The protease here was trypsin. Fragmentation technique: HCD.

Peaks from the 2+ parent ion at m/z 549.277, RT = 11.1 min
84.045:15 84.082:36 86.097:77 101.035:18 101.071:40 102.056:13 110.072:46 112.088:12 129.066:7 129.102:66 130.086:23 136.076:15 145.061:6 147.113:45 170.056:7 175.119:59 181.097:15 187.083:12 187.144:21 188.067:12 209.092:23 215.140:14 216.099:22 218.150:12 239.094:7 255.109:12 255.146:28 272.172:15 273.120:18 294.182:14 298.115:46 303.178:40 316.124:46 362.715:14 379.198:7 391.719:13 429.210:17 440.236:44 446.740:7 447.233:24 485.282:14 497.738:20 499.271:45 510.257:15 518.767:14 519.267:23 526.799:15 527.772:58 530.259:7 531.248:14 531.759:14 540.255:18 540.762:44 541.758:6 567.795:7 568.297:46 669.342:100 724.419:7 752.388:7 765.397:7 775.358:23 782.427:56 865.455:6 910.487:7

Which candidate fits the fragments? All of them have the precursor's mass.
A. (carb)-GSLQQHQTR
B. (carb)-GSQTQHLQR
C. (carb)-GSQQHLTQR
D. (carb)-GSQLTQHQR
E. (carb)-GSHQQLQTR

Pick D, (carb)-GSQLTQHQR. Matches (b and y ions) = 7 for A, 9 for B, 9 for C, 13 for D and 5 for E.

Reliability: very high
Assigned peaks:
Q-NH3 immonium	84.045
L/I immonium	86.097
b1	101.035
Q immonium	101.071
H immonium	110.072
R-NH3 immonium	112.088
b2-H2O	170.056
y1	175.119
internal LT-CO	187.144
b2	188.067
internal LT	215.140
internal SQ	216.099
b3-H2O	298.115
y2	303.178
b3	316.124
y6++	391.719
b4	429.210
y3	440.236
y7-H2O++	446.740
y7-NH3++	447.233
b5	530.259
precursor-NH3++	540.762
y4	568.297
y5	669.342
y6-NH3	765.397
y6	782.427
y7	910.487